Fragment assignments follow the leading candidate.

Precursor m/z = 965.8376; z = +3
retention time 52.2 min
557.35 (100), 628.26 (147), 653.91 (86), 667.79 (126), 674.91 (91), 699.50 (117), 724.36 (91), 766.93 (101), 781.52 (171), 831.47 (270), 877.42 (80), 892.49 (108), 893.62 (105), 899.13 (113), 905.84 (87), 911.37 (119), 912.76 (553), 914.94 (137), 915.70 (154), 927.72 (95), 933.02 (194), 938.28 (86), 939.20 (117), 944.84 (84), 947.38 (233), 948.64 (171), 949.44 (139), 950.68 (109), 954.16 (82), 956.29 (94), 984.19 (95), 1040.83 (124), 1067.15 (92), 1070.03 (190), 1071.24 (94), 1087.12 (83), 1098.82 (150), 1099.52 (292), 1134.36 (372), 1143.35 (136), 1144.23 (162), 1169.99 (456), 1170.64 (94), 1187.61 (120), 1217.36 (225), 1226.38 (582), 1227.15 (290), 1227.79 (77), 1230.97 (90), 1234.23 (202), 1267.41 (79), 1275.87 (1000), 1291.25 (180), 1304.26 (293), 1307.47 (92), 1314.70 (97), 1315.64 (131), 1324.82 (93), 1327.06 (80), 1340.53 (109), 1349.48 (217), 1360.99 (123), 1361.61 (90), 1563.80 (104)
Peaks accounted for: 557.35 y5, 628.26 y6, 699.50 y7, 831.47 b15(2+), 892.49 b8-H2O, 912.76 b16(2+), 927.72 y9, 1099.52 b20(2+), 1134.36 b21(2+), 1169.99 b22(2+), 1226.38 b23(2+), 1267.41 b24-H2O(2+), 1275.87 b24(2+), 1361.61 b26(2+)
ID: IIQIQADQHTDIDAVYSGDIAAIVGLR, probability 0.90
Mods: none; Formula: C127H207N35O42; Calculated monoisotopic mass: 2894.5138 Da; Error: -7.9 ppm; Cleavages seen: 9 of 26; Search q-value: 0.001; From protein: Elongation factor G (fusA, B2UMU2); Protein's organism: Akkermansia muciniphila; Neutral mass: 2894.491 Da

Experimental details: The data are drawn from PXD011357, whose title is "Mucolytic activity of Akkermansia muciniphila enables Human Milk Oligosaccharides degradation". organism=Akkermansia muciniphila ATCC BAA-835. Experimental condition: strain: Muc T (ATCC BAA-835); material: cells; genotype: wild type; medium: basal medium with 0.5% purified mucin; time: 15 h. The protein sample was treated with trypsin for digestion. Peptides were fragmented with CID and the spectra were recorded on LTQ Orbitrap. Fragment masses are of low resolution, good to about 0.5 m/z.